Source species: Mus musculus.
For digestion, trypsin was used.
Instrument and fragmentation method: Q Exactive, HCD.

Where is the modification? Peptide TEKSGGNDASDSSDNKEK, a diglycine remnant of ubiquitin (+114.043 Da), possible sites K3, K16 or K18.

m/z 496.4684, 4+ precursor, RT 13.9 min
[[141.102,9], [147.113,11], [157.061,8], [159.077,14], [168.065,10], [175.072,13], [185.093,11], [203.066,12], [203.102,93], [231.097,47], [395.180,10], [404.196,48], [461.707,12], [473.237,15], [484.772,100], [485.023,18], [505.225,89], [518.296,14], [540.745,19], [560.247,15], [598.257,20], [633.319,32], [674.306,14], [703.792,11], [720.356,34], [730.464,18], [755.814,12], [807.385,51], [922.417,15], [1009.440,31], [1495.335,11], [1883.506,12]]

Ion evidence (y7^2 at 404.196, y9^2 at 505.225 and y7 at 807.385) fits K3, not K16. For y7^2 at 404.196, y9^2 at 505.225 and y7 at 807.385, K3 gives a match and placement on K18 gives none. The answer is K3, corresponding to TEK[+114.0429]SGGNDASDSSDNKEK.

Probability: 0.99
Annotated peaks: y1 147.113; y4 518.296; y5 633.319; y6 720.356; y7 807.385; y7^2 404.196; y8 922.417; y8^2 461.707; y9 1009.440; y9^2 505.225; y10^2 540.745; y11^2 598.257; y15^2 755.814; b2 231.097; b3 473.237; b6 674.306; y14-NH3^2 703.792; a2 203.102; int SS-H2O 157.061; int AS 159.077; int SS 175.072; int SD 203.066